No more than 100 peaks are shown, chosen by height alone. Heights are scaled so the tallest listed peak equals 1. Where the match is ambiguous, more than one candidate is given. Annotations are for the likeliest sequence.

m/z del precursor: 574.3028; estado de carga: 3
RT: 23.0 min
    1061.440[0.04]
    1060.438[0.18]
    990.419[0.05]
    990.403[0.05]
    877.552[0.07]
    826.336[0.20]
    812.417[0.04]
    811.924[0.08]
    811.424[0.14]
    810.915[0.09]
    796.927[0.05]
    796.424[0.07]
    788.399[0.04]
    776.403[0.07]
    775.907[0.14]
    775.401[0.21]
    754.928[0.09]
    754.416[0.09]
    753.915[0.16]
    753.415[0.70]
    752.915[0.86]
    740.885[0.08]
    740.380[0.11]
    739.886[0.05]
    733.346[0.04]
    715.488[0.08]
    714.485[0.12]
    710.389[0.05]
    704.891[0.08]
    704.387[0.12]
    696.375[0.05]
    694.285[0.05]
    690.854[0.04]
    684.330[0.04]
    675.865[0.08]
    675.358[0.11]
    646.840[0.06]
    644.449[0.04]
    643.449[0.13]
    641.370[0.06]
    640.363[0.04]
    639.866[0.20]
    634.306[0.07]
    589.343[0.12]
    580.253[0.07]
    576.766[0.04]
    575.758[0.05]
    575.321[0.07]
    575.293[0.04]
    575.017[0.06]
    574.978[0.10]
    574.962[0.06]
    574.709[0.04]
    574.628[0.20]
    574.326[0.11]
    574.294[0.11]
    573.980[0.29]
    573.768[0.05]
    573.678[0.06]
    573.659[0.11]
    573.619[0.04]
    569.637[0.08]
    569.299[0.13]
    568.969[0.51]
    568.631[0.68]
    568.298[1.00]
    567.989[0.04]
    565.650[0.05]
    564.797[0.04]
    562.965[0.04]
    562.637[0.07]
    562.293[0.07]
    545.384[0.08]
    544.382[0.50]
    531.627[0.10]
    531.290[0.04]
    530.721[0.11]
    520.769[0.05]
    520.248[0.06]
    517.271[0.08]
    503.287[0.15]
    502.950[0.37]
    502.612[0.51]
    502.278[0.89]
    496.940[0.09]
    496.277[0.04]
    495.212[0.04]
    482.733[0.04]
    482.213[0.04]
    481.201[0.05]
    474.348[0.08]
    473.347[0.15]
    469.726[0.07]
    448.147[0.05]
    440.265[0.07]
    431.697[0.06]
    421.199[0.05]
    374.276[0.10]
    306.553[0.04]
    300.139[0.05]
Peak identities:
y3 +VKK: 374.276
y4 +V: 473.347
y5 +A: 544.382
y6 +V: 643.449
y7 +A: 714.485
y8 +Y: 877.552
y10 2+ +HY: 589.343
y11 2+ +T: 639.866
y12 2+ +Q(+0.98): 704.387
y13 2+ +P: 752.915
y13 3+: 502.278
y14 2+ +S: 796.424
y14 3+: 531.290
b7-H2O: 826.336
b8-NH3: 990.403
b8-H2O 2+: 495.212
b9-H2O: 1060.438
b9-H2O 2+: 530.721
b10-H2O 2+: 580.253
precursor-H2O 3+: 568.298
y4 13C: 474.348
y13 3+ 13C: 502.612
y13 3+ 13C2: 502.950
y13 3+ 13C3: 503.287
y5 13C: 545.384
precursor-H2O 3+ 13C: 568.631
precursor-H2O 3+ 13C2: 568.969
precursor-H2O 3+ 13C3: 569.299
y11 2+ 13C: 640.363
y6 13C: 644.449
y12 2+ 13C: 704.891
y7 13C: 715.488
y13 2+ 13C: 753.415
y13 2+ 13C2: 753.915
y13 2+ 13C3: 754.416
y14 2+ 13C: 796.927
b9-H2O 13C: 1061.440
Assignment: ESPQ(+0.98)THYYAVAVVKK
Conf.: 99%
PTMs: deamidation on Q4 | Elemental formula: C79H121N19O24 | Error: +2.0 ppm | Matched intensity: 66% | Backbone bonds with an ion: 11 of 14 | Observed mass: 1719.887 Da

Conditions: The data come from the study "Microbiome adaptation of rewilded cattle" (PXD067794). organism=Bos taurus. Experimental condition: material: feces; setting: rewilded free-ranging herd, forest and coastal foraging; extract: microbial cell protein, in-gel tryptic digest. The sample was digested using trypsin. The instrument used was timsTOF Pro.